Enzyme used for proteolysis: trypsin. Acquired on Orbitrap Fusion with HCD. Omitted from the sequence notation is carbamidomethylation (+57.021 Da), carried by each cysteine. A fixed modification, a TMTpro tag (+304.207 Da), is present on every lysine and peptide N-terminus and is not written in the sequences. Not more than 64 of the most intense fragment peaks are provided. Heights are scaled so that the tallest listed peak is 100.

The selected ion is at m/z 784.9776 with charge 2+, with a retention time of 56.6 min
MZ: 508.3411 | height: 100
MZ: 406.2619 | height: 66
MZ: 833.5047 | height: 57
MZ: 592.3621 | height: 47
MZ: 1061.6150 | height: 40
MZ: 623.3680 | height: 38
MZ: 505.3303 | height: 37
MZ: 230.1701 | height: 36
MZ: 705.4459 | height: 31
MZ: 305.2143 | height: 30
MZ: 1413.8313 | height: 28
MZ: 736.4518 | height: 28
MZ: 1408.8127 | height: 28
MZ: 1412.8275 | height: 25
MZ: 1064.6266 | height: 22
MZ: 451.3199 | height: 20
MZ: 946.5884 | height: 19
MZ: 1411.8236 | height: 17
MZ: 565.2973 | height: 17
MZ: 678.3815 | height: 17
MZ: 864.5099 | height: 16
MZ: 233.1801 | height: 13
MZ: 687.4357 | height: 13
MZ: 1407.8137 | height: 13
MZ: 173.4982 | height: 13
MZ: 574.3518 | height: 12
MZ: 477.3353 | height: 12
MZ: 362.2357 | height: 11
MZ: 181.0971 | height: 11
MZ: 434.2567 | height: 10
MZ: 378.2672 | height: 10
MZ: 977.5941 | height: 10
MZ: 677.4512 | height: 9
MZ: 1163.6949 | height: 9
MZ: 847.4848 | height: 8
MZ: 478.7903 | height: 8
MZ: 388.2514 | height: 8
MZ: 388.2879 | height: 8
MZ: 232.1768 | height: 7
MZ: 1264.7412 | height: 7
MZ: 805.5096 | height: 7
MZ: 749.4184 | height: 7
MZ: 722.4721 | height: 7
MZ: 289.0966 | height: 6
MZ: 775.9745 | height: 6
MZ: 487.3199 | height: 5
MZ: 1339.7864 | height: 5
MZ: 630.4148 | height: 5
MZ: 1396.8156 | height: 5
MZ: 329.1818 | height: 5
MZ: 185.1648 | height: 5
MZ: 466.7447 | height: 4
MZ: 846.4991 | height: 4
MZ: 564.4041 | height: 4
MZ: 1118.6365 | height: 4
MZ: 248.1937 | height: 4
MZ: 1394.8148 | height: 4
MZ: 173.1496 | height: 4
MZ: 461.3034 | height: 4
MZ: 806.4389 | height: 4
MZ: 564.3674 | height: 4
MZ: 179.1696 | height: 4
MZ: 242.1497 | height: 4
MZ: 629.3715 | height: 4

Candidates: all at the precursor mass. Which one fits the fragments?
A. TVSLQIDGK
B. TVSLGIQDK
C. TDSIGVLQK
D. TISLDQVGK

A
Matched b and y fragment ions: 16 for A, 10 for B, 4 for C and 6 for D.

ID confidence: 99%
Fragment assignments: [(451.3199, "y1"), (508.3411, "y2"), (623.3680, "y3"), (736.4518, "y4"), (864.5099, "y5"), (977.5941, "y6"), (1064.6266, "y7"), (1163.6949, "y8"), (406.2619, "b1"), (505.3303, "b2"), (592.3621, "b3"), (705.4459, "b4"), (833.5047, "b5"), (946.5884, "b6"), (1061.6150, "b7"), (1118.6365, "b8"), (846.4991, "y5-H2O"), (847.4848, "y5-NH3"), (487.3199, "b2-H2O"), (574.3518, "b3-H2O"), (687.4357, "b4-H2O"), (378.2672, "a1"), (477.3353, "a2"), (564.3674, "a3"), (677.4512, "a4"), (805.5096, "a5"), (775.9745, "p-H2O++"), (242.1497, "LQ internal"), (329.1818, "SLQ internal"), (305.2143, "whole tag")]